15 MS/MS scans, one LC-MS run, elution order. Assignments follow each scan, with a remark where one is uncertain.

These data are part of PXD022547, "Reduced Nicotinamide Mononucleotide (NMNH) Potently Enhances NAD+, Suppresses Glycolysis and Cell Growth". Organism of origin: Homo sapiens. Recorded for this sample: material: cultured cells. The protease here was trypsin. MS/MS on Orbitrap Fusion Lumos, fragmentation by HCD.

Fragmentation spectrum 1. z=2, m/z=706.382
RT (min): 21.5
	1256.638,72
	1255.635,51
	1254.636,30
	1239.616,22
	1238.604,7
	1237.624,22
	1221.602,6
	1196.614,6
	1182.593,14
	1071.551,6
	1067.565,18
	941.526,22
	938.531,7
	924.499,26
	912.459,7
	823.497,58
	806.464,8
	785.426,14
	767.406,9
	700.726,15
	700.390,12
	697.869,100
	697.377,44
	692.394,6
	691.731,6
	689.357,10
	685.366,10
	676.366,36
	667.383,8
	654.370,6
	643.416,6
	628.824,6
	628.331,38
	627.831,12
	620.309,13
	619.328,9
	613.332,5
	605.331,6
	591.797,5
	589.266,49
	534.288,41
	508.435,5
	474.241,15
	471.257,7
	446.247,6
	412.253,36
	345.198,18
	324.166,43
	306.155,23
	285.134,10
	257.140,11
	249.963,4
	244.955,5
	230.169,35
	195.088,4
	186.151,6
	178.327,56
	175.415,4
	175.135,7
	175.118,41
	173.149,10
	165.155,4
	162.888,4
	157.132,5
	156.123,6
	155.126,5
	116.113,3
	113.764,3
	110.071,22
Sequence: [TMT6plex]-DEDYK[TMT6plex]QR (70%); alternatively something else (30%)
Matched peaks: y1 = 175.118, whole tag = 230.169, b1 = 345.198, y4(2+) = 412.253, a2 = 446.247, b2 = 474.241, y6(2+) = 534.288, b3 = 589.266, b6(2+) = 619.328, y3-NH3 = 643.416, prec-H2O(2+) = 697.377, prec-NH3(2+) = 697.869, y4-NH3 = 806.464, y4 = 823.497, y5 = 938.531, y6 = 1067.565

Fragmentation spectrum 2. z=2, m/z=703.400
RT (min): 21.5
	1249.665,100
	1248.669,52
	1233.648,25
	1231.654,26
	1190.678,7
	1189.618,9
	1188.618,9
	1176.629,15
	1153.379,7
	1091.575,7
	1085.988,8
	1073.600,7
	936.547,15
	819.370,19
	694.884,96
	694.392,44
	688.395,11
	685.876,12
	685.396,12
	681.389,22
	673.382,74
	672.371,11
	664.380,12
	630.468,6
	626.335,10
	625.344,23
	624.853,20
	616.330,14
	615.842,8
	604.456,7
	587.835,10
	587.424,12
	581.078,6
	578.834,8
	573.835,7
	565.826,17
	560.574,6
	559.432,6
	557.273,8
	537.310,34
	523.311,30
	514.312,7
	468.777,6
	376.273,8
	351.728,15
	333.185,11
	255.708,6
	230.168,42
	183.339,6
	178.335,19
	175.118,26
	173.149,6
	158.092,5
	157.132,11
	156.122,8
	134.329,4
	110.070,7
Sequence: [TMT6plex]-K[TMT6plex]DFSHTGR (95%)
Matched peaks: immonium H = 110.070, y1-NH3 = 158.092, y1 = 175.118, whole tag = 230.168, y3 = 333.185, b4(2+) = 468.777, b5(2+) = 537.310, y5 = 557.273, a1 = 559.432, b6-H2O(2+) = 578.834, b1 = 587.424, b6(2+) = 587.835, prec-H2O(2+) = 694.392, prec-NH3(2+) = 694.884, y7 = 819.370, b4 = 936.547, b5 = 1073.600

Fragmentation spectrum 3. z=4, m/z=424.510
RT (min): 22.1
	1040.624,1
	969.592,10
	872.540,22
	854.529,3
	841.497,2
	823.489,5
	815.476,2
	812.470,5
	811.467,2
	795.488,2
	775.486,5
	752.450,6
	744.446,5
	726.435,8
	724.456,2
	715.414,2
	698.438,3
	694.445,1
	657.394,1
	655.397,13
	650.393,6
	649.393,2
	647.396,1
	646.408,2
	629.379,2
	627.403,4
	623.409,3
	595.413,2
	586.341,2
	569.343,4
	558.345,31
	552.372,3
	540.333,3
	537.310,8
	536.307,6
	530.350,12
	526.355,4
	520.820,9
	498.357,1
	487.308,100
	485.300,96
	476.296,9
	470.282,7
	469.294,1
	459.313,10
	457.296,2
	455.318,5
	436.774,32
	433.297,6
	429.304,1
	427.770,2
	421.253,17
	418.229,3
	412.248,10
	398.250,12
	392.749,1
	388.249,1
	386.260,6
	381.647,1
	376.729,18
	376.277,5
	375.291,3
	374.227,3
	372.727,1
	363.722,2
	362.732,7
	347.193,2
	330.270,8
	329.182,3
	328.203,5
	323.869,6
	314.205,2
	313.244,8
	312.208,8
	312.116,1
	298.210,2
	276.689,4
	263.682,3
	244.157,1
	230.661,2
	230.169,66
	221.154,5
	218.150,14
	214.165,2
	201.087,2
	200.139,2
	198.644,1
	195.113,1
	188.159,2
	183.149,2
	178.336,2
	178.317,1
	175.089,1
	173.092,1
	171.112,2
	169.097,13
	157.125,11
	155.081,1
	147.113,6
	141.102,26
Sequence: [TMT6plex]-TGAVPALIRQNGIR (50%); alternatively [TMT6plex]-TGVAPALIRQNGIR (5%); alternatively something else (45%)
Two adjacent residues could be the other way round.
Matched peaks (best match): whole tag = 230.169, internal-ALI = 298.210, y8(3+) = 323.869, internal-IRQ = 398.250, y8(2+) = 485.300, y9(2+) = 520.820, a4 = 530.350, b4-H2O = 540.333, b4 = 558.345, y10(2+) = 569.343, a5 = 627.403, b5 = 655.397, a6 = 698.438, b6 = 726.435, b13-NH3(2+) = 752.450, y8 = 969.592, y9 = 1040.624

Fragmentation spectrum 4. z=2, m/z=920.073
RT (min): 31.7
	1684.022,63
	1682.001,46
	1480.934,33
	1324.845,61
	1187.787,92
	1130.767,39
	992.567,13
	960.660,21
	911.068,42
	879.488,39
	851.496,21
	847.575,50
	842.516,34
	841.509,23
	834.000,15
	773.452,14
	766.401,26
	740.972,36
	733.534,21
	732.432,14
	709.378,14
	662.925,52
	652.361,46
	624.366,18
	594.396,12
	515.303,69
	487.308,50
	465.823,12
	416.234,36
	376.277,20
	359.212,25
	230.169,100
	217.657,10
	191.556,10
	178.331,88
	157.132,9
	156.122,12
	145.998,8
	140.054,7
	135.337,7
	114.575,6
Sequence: [TMT6plex]-EGVHGGLINK[TMT6plex]K[TMT6plex] (99%)
Matched peaks: whole tag = 230.169, b1 = 359.212, y1 = 376.277, b2 = 416.234, a3 = 487.308, b3 = 515.303, y7(2+) = 594.396, a4 = 624.366, b4 = 652.361, y8(2+) = 662.925, b5 = 709.378, b10(2+) = 732.432, y2 = 733.534, y10(2+) = 740.972, b6 = 766.401, y3 = 847.575, a7 = 851.496, b7 = 879.488, prec-H2O(2+) = 911.068, y4 = 960.660, b8 = 992.567, y6 = 1130.767, y7 = 1187.787, y8 = 1324.845, y10 = 1480.934

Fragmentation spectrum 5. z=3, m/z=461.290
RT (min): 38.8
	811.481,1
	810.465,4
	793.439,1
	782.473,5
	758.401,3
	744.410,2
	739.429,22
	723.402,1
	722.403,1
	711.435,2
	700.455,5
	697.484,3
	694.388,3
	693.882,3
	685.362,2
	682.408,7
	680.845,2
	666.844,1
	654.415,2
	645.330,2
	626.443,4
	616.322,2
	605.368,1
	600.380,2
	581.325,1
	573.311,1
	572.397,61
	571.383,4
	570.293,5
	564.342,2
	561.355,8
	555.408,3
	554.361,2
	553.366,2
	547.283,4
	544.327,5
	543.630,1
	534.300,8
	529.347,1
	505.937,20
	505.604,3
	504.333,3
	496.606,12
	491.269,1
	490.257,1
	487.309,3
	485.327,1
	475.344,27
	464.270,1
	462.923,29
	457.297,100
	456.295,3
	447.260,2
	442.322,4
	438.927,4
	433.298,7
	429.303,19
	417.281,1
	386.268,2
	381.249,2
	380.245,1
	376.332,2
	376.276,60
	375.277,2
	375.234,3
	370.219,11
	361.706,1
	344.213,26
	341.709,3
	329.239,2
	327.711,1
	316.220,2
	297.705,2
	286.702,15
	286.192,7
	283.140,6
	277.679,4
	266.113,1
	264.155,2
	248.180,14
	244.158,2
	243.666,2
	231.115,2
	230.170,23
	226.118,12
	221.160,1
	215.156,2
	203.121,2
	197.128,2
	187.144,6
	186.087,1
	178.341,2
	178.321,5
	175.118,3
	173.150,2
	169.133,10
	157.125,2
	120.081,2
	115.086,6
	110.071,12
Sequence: [TMT6plex]-NIPQGAPVK[TMT6plex] (99%)
Matched peaks: internal-PV-CO = 169.133, internal-QG = 186.087, internal-PV = 197.128, internal-PQ = 226.118, whole tag = 230.170, internal-PQG = 283.140, y3(2+) = 286.702, a1 = 316.220, b1 = 344.213, y1 = 376.276, a2 = 429.303, b2 = 457.297, y2 = 475.344, y3 = 572.397, a4 = 654.415, b4 = 682.408, y5 = 700.455, a5 = 711.435, b5-NH3 = 722.403, b5 = 739.429, a6 = 782.473, b6-NH3 = 793.439, b6 = 810.465, y6-NH3 = 811.481

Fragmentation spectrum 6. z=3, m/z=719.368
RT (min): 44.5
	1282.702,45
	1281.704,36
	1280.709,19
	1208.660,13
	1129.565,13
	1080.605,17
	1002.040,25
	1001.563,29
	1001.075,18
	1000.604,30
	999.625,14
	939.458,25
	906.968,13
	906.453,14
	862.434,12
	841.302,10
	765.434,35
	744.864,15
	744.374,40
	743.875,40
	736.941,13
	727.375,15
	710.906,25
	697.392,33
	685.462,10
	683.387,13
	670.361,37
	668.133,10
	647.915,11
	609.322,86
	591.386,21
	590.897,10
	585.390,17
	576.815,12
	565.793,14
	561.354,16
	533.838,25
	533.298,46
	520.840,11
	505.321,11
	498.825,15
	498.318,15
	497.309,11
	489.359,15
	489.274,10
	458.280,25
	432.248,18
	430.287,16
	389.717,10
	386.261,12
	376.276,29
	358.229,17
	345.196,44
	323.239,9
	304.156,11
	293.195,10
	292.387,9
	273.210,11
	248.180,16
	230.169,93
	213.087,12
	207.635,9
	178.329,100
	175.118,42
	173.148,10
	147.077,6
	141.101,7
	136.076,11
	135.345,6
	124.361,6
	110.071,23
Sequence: [TMT6plex]-DLPDGPDAPADRQQYLR (90%)
Matched peaks: immonium Y = 136.076, y1 = 175.118, whole tag = 230.169, b1 = 345.196, a2 = 430.287, y6(2+) = 432.248, b2 = 458.280, y10(2+) = 609.322, b4 = 670.361, b5 = 727.375, y13(2+) = 743.875, y13(2+)+i = 744.374, y16(2+) = 906.453, b7 = 939.458, y9-NH3 = 1129.565

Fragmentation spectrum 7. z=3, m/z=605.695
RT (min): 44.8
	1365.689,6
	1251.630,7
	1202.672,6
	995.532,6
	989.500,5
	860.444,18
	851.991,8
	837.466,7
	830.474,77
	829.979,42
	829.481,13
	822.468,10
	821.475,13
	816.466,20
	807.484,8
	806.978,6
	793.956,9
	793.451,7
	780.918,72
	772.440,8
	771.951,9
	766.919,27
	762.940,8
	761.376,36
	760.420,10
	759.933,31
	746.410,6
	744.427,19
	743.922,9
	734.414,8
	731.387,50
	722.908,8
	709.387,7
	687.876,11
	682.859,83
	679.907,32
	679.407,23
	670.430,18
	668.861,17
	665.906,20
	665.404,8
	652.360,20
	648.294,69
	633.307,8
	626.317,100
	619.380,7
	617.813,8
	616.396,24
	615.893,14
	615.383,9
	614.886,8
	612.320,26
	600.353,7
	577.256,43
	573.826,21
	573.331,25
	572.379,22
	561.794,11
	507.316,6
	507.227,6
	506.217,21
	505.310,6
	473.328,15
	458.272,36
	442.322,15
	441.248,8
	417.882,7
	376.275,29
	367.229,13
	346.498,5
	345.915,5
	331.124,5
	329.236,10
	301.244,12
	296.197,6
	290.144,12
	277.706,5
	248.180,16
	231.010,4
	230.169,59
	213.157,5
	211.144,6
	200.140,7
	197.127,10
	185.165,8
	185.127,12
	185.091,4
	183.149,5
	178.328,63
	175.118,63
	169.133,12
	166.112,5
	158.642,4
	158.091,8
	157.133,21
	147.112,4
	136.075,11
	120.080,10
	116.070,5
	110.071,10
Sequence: [TMT6plex]-VLLDK[TMT6plex]SNEPSVR (90%)
Matched peaks: y1-NH3 = 158.091, y1 = 175.118, whole tag = 230.169, a1 = 301.244, b1 = 329.236, y4-NH3 = 441.248, b2 = 442.322, y4 = 458.272, y8(2+) = 573.331, b7(2+) = 614.886, b7(2+)+i = 615.383, b4 = 670.430, b8(2+) = 679.407, b8(2+)+i = 679.907, y11(2+) = 743.922, b10-NH3(2+) = 762.940

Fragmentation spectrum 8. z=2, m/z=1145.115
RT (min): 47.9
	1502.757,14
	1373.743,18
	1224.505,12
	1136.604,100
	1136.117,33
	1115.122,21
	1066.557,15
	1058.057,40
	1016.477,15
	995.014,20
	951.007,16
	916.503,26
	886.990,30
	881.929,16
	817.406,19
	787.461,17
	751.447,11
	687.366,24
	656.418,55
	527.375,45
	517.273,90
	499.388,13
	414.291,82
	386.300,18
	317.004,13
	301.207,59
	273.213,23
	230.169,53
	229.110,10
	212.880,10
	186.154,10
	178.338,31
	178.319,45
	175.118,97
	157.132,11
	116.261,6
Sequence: [TMT6plex]-ALIEMEK[TMT6plex]QQQDQVDR (99%)
Matched peaks: y1 = 175.118, whole tag = 230.169, a1 = 273.213, b1 = 301.207, a2 = 386.300, b2 = 414.291, a3 = 499.388, y4 = 517.273, b3 = 527.375, b4 = 656.418, y9(2+) = 687.366, b5 = 787.461, y11(2+) = 817.406, y12(2+) = 881.929, b11(2+) = 886.990, b6 = 916.503, b12(2+) = 951.007, y14(2+) = 995.014, y8 = 1016.477, b14(2+) = 1058.057, prec-H2O(2+) = 1136.117, prec-NH3(2+) = 1136.604, y9 = 1373.743, y10 = 1502.757

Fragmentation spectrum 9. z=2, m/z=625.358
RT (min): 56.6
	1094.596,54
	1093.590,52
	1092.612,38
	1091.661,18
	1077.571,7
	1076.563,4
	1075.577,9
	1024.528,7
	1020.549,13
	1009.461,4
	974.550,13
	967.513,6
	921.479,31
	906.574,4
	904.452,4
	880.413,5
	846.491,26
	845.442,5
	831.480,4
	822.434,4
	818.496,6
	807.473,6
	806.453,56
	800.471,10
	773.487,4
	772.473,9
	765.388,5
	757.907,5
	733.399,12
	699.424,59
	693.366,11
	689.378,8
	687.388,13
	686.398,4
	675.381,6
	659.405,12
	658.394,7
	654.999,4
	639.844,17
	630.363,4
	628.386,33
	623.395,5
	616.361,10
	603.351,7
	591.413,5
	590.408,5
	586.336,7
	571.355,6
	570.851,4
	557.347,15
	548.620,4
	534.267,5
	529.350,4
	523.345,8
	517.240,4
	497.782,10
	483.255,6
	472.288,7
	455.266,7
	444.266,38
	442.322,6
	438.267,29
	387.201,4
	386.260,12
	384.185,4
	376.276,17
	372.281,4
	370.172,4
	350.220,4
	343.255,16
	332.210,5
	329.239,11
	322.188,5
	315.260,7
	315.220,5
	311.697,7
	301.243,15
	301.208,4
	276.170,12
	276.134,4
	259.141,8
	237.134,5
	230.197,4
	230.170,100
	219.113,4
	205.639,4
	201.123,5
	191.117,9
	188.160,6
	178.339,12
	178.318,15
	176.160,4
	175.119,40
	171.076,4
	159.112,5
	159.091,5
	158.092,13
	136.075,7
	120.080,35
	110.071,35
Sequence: [TMT6plex]-VDLAAFQTR (99%)
Matched peaks: immonium F = 120.080, y1-NH3 = 158.092, y1 = 175.119, whole tag = 230.170, y2-NH3 = 259.141, y2 = 276.170, a1 = 301.243, b1 = 329.239, y3-NH3 = 387.201, b2 = 444.266, a3 = 529.350, y4-NH3 = 534.267, b3 = 557.347, b4 = 628.386, y6 = 693.366, b5 = 699.424, y7 = 806.453, a6 = 818.496, b6 = 846.491, y8-NH3 = 904.452, y8 = 921.479, b7 = 974.550

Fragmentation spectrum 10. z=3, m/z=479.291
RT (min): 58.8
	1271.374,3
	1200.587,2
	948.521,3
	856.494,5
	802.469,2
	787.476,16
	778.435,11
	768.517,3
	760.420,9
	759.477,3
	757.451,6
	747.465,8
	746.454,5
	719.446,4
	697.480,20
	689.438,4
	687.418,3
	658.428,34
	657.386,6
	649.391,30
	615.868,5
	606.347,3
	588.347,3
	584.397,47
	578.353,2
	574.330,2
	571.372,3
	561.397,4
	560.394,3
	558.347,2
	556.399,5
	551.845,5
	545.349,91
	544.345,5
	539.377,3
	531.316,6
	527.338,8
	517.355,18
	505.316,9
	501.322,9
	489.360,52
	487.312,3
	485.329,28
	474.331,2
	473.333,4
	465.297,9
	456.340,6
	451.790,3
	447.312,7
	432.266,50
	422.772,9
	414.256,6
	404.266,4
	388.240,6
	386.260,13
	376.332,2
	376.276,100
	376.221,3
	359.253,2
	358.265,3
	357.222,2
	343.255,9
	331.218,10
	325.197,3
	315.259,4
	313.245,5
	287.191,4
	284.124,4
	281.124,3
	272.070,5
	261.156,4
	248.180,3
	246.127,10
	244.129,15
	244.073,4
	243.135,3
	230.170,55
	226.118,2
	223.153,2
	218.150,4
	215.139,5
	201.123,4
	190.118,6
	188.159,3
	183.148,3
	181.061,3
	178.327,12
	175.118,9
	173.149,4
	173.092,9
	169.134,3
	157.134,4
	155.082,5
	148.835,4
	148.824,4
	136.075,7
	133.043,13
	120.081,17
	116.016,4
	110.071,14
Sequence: [TMT6plex]-TTIIEC[Carbamidomethyl]LK[TMT6plex] (99%)
Matched peaks: immonium C(cam) = 133.043, internal-TI = 215.139, whole tag = 230.170, internal-IE = 243.135, y3(2+) = 325.197, b1 = 331.218, y1-H2O = 358.265, y1-NH3 = 359.253, y1 = 376.276, a2 = 404.266, b2-H2O = 414.256, b2 = 432.266, y2 = 489.360, a3 = 517.355, b3-H2O = 527.338, b3 = 545.349, y3 = 649.391, b4 = 658.428, a5 = 759.477, y4-H2O = 760.420, y4 = 778.435, b5 = 787.476

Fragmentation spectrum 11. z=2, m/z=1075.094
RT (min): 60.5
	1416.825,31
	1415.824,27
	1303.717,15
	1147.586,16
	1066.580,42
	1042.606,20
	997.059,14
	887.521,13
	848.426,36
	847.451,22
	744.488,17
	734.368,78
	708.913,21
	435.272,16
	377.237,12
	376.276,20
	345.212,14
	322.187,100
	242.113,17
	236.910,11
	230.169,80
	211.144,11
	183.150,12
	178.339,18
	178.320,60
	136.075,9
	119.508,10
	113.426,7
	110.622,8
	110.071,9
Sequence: [TMT6plex]-FGQGDLPK[TMT6plex]PINSDFR (90%)
Matched peaks: internal-LP-CO = 183.150, internal-LP = 211.144, whole tag = 230.169, y2 = 322.187, b1 = 377.237, b5 = 734.368, b6 = 847.451, y7 = 848.426, prec-NH3(2+) = 1066.580, y10 = 1415.824, y10+i = 1416.825

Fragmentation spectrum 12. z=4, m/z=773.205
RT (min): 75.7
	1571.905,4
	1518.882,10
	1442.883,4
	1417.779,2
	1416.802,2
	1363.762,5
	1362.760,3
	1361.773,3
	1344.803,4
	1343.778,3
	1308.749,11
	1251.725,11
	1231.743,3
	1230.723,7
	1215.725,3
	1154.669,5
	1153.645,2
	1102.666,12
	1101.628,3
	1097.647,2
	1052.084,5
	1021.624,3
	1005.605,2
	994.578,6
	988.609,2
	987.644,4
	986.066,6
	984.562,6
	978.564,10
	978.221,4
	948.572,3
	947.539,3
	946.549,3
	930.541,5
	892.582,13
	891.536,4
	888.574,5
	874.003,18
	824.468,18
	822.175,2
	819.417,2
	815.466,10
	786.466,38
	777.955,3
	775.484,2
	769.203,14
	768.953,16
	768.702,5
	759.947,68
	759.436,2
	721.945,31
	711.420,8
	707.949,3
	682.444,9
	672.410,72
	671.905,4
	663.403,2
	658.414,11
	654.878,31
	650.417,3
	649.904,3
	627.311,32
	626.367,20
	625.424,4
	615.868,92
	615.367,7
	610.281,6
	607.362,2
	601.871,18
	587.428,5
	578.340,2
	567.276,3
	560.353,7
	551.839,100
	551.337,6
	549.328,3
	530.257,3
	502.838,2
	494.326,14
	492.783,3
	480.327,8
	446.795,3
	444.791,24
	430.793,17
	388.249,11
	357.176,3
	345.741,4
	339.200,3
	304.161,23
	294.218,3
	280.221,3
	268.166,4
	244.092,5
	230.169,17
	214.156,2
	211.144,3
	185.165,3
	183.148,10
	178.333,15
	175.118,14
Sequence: [TMT6plex]-K[TMT6plex]MGLVDQLVEPLGPGLK[TMT6plex]PPEER (99%)
Matched peaks: y1 = 175.118, internal-PL-CO = 183.148, internal-PL = 211.144, whole tag = 230.169, internal-DQ = 244.092, internal-PLG = 268.166, b1(2+) = 294.218, y2 = 304.161, internal-DQL = 357.176, b3(2+) = 388.249, b4(2+) = 444.791, y6(2+) = 492.783, b5(2+) = 494.326, y4 = 530.257, y7(2+) = 549.328, b6(2+) = 551.839, b1 = 587.428, y5-NH3 = 610.281, b7(2+) = 615.868, internal-PGLK[TMT6plex] = 625.424, y9(2+) = 626.367, y5 = 627.311, y10(2+) = 654.878, b8-H2O(2+) = 663.403, b8(2+) = 672.410, y11(2+) = 711.420, b9(2+) = 721.945, y12(2+) = 759.947, prec-H2O(4+) = 768.702, prec-NH3(4+) = 768.953, prec-NH3(4+)+i = 769.203, b3 = 775.484, b10-NH3(2+) = 777.955, b10(2+) = 786.466, y13-H2O(2+) = 815.466, y13(2+) = 824.468, y14(2+) = 874.003, b4 = 888.574, b12(2+) = 891.536, y15(2+) = 930.541, y6 = 984.562, y16-NH3(2+) = 986.066, b5 = 987.644, y16(2+) = 994.578, y17(2+) = 1052.084, y7 = 1097.647, y18(2+) = 1101.628, b6 = 1102.666, y8 = 1154.669, b7 = 1230.723, y9 = 1251.725, y10 = 1308.749, b9 = 1442.883, y12 = 1518.882

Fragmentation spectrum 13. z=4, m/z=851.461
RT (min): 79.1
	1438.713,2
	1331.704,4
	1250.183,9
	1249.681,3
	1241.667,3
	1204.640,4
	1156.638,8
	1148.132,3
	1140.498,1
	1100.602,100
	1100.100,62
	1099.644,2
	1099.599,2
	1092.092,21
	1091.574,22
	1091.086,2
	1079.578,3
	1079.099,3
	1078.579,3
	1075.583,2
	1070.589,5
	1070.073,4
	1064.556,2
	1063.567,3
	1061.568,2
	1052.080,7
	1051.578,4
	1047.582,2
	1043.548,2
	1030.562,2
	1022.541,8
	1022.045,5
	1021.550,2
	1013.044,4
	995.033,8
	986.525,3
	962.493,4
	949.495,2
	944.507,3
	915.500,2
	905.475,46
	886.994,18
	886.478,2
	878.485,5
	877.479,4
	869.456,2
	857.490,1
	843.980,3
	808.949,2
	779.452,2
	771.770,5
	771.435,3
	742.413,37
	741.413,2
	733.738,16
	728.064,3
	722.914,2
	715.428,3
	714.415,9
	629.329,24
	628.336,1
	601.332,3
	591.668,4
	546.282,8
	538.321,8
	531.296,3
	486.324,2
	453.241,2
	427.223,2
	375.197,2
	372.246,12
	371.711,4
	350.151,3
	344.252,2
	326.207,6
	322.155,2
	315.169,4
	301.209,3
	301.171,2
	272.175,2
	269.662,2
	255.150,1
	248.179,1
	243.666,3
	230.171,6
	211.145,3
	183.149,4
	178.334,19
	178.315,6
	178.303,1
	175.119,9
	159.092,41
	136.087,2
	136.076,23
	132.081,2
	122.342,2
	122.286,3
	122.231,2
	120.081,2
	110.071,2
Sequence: [TMT6plex]-AAPC[Carbamidomethyl]IYWLPLTDSQIVQK[TMT6plex]EAERAER (99%)
Matched peaks: immonium Y = 136.076, immonium W = 159.092, y1 = 175.119, internal-LP-CO = 183.149, internal-LP = 211.145, whole tag = 230.171, b1 = 301.209, internal-YW-CO = 322.155, a2 = 344.252, internal-YW = 350.151, b2 = 372.246, y3 = 375.197, internal-QK[TMT6plex] = 486.324, y4 = 531.296, y13(3+) = 591.668, a4 = 601.332, b4 = 629.329, a5 = 714.415, y10(2+) = 722.914, y17(3+) = 733.738, b5 = 742.413, y18(3+) = 771.435, y18(3+)+i = 771.770, y11(2+) = 779.452, a6 = 877.479, y13-NH3(2+) = 878.485, y13(2+) = 886.994, b6 = 905.475, y14(2+) = 944.507, y15-NH3(2+) = 986.525, y15(2+) = 995.033, y16(2+) = 1051.578, y16(2+)+i = 1052.080, y17-H2O(2+) = 1091.086, y17(2+) = 1100.100, y17(2+)+i = 1100.602, y18-NH3(2+) = 1148.132, y18(2+) = 1156.638, b8 = 1204.640, y19(2+) = 1249.681

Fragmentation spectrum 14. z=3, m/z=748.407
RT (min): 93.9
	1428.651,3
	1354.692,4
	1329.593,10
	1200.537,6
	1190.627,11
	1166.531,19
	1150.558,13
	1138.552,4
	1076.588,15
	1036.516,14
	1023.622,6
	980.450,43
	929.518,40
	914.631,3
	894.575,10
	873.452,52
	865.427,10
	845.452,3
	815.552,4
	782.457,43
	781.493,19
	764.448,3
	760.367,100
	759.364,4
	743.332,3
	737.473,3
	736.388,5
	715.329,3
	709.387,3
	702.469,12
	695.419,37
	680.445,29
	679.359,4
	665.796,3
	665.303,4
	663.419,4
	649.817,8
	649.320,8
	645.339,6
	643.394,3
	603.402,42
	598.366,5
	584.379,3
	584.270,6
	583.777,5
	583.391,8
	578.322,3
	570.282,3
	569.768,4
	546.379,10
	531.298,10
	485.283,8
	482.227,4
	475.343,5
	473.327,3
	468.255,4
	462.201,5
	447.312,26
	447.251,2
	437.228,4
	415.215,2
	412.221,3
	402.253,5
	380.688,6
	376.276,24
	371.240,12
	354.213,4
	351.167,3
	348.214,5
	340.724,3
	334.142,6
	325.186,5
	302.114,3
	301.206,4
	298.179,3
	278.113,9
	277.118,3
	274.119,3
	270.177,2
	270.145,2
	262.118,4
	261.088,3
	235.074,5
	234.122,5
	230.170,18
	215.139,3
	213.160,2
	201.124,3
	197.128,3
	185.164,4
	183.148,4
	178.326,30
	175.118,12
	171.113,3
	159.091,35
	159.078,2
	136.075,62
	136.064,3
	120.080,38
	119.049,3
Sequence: [TMT6plex]-FSNTGEDWYVLVGVAK[TMT6plex] (99%)
Matched peaks: immonium F = 120.080, immonium Y = 136.075, immonium W = 159.091, whole tag = 230.170, y1 = 376.276, y2 = 447.312, y3 = 546.379, y4 = 603.402, b4 = 679.359, y5 = 702.469, b5 = 736.388, y6 = 815.552, b6 = 865.427, y7 = 914.631, b7 = 980.450, b8 = 1166.531, b9 = 1329.593, b10 = 1428.651

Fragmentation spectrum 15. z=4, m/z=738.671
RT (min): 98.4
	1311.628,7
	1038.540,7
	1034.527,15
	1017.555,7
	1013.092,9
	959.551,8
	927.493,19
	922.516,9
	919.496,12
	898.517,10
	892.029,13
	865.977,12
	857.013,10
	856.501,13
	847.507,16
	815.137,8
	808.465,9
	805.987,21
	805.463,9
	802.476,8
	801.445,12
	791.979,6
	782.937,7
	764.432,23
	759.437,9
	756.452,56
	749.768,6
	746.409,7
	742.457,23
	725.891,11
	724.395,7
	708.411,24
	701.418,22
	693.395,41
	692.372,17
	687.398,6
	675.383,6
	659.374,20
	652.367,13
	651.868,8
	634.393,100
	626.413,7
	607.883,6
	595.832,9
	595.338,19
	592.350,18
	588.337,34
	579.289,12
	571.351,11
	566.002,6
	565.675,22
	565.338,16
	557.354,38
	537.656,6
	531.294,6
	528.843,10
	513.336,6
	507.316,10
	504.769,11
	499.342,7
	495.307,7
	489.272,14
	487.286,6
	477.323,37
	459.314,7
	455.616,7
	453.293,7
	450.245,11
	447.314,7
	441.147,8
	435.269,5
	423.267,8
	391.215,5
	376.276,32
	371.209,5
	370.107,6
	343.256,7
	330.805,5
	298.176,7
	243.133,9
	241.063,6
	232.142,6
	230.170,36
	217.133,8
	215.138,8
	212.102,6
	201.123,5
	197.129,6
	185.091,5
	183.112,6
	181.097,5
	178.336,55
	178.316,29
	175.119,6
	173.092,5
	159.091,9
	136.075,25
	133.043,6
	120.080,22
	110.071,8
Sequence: [TMT6plex]-K[TMT6plex]DGLALGPGPFVTALEYATDTK[TMT6plex] (99%)
Matched peaks: immonium F = 120.080, immonium Y = 136.075, internal-GPG = 212.102, whole tag = 230.170, y1 = 376.276, y2-H2O = 459.314, y2 = 477.323, b6(2+) = 528.843, b7(2+) = 557.354, y3 = 592.350, b9(2+) = 634.393, y4-H2O = 675.383, y4 = 693.395, b3-NH3 = 742.457, b11(2+) = 756.452, y5 = 764.432, b12(2+) = 805.987, b13-H2O(2+) = 847.507, b13(2+) = 856.501, b14(2+) = 892.029, y6 = 927.493, b16(2+) = 1013.092